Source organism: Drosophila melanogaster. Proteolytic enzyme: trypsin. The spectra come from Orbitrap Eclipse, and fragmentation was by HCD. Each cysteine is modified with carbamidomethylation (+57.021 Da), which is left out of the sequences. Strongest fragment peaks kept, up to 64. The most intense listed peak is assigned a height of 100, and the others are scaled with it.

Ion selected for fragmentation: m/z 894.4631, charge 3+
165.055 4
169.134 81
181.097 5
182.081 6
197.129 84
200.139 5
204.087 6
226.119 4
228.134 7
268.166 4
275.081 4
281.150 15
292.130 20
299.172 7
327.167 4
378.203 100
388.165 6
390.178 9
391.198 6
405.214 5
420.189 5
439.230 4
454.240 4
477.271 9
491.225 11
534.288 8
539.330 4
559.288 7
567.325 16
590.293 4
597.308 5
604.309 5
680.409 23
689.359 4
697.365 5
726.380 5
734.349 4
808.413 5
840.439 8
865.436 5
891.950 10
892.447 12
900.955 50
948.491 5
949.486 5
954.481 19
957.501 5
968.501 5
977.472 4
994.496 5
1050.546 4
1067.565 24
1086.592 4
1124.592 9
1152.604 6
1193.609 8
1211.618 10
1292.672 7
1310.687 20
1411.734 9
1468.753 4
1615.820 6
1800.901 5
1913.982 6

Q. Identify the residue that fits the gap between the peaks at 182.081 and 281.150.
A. With a residue mass of 99.068, valine (V) matches the gap of 99.069.

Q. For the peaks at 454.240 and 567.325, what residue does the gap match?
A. Taking the difference yields 113.085, in agreement with leucine or isoleucine (L/I), residue mass 113.084.

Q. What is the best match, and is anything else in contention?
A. KGGPGGIICNIGSVTGFNAIYQVPVY
P(correct): 0.99

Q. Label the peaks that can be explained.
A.
mz,ion
169.134,internal-VP-CO
182.081,y1
197.129,internal-VP
200.139,internal-NI-CO
226.119,b3-NH3
228.134,internal-NI
275.081,internal-CN
281.150,y2
292.130,internal-YQ
299.172,internal-NAI
378.203,y3
388.165,internal-ICN
390.178,internal-GFNA
391.198,internal-YQV
405.214,internal-IYQ
420.189,internal-TGFN
454.240,b6
477.271,y4
534.288,b11^2
539.330,a7
567.325,b7
597.308,b13-H2O^2
680.409,b8
697.365,b15-H2O^2
808.413,b17^2
840.439,b9
865.436,b18^2
891.950,b19-H2O^2
892.447,b19-NH3^2
900.955,b19^2
948.491,b20-H2O^2
954.481,b10
957.501,b20^2
1050.546,b11-NH3
1067.565,b11
1124.592,b12
1152.604,b23^2
1193.609,b13-H2O
1211.618,b13
1292.672,b14-H2O
1310.687,b14
1411.734,b15
1468.753,b16
1615.820,b17
1800.901,b19
1913.982,b20

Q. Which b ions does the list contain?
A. b6, b7, b8, b9, b10, b11, b12, b13, b14, b15, b16, b17, b18, b19, b20 and b23.

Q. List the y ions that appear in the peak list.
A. y1, y2, y3 and y4.

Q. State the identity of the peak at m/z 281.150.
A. m/z 281.150 is identified as y2, representing the last 2 residues (VY), charge 1+.

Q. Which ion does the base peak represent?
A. The annotation at m/z 378.203 is y3, which stands for the last 3 residues (PVY), charge 1+.